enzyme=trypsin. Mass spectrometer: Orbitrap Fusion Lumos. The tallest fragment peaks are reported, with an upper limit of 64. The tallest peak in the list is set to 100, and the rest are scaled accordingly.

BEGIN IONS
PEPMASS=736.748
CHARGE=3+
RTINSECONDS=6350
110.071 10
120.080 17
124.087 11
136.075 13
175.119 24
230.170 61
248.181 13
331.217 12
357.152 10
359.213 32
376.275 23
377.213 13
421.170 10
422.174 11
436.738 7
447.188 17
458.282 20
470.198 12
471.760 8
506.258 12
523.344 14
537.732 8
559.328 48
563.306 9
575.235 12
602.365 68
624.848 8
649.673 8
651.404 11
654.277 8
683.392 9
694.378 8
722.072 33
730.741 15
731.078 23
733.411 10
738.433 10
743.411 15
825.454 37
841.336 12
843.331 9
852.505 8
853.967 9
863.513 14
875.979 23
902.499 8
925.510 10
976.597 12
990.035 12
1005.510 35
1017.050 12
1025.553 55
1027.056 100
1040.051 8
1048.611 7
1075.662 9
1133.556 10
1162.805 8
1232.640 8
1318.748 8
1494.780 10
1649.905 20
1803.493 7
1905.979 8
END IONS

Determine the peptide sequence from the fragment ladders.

Precursor: m/z 736.748; charge: 3+; neutral mass: 2207.222 Da.

The y ladder begins at 19.018 (water plus a proton) and is read from the C-terminus:
y1 175.119: +156.101 = R
y3 377.213: +202.094 = possibly A + M, or T + T
y4 506.258: +129.045 = E
y5 863.513: +357.255 = K(+229.16)
y6 976.597: +113.084 = L/I
y7 1075.662: +99.065 = V
y9 1318.748: +243.086 = possibly D + Q, or E + N, or G + W
y? 1649.905: +331.157 = an unassigned stretch
From the last y ion to the intact peptide (MH+): 558.32 = an unassigned stretch

The b-ion series, read from the N-terminus, with a start of 1.007 (one proton):
b1 359.213: +358.206 = E with the terminal +229.16
b2 458.282: +99.069 = V
b3 559.328: +101.046 = T
b5 743.411: +184.083 = possibly P + S
b7 1005.510: +262.099 = possibly D + F, or M + M
b8 1133.556: +128.046 = Q
b9 1232.640: +99.084 = V

The complement of y 1318.748 lies 147.08 from b 743.411: F
The complement of y 1318.748 lies 115.02 from b 1005.510: D

What the steps support is [+229.1629]-EVT[184.083]FDQVLK[+229.1629]E[202.094]R; they leave the rest open. Any L could be I.

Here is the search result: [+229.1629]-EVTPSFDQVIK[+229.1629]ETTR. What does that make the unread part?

184.083 = PS (calculated 184.085)
202.094 = TT (calculated 202.095)
Its calculated mass is 2207.220 Da, and the precursor gives 2207.222.

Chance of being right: 99%
Peaks accounted for: 120.080 = Imm-F | 175.119 = y1 | 230.170 = cleaved tag | 331.217 = a1 | 359.213 = b1 | 377.213 = y3 | 447.188 = int PSFD | 458.282 = b2 | 506.258 = y4 | 559.328 = b3 | 602.365 = y8^2 | 730.741 = prec-H2O^3 | 731.078 = prec-H2O^3+i | 733.411 = y10^2 | 743.411 = b5 | 825.454 = y12^2 | 863.513 = y5 | 875.979 = y13^2 | 925.510 = y14^2 | 976.597 = y6 | 1005.510 = b7 | 1075.662 = y7 | 1133.556 = b8 | 1232.640 = b9 | 1318.748 = y9 | 1649.905 = y12